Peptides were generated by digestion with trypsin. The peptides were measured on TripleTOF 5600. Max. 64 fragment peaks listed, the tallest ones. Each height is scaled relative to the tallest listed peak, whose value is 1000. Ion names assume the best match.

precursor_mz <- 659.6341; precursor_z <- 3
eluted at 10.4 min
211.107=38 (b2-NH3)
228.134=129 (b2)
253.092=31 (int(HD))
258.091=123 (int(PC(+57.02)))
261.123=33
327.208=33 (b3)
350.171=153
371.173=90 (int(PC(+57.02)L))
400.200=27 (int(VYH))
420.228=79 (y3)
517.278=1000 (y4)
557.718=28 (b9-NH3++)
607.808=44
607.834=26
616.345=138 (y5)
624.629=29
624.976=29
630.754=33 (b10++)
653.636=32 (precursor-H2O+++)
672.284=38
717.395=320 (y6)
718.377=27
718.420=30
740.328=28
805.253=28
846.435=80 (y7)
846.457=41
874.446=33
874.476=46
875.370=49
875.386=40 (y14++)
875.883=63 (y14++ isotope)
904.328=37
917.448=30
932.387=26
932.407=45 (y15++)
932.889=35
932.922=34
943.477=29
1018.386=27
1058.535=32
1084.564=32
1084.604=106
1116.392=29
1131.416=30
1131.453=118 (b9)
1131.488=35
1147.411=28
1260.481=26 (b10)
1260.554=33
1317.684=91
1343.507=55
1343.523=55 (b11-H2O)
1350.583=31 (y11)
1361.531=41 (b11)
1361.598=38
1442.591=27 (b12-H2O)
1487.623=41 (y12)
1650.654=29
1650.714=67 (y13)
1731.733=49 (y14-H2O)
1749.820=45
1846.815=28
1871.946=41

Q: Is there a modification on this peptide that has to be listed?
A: Yes. Present: carbamidomethylation on C7 and carbamidomethylation on C14.

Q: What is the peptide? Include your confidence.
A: LNVYHDC(+57.02)NDETVPC(+57.02)LK
Certainty: 99%

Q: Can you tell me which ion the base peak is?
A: Ion y4 is the peak at m/z 517.278: the last 4 residues (PCLK), charge 1+.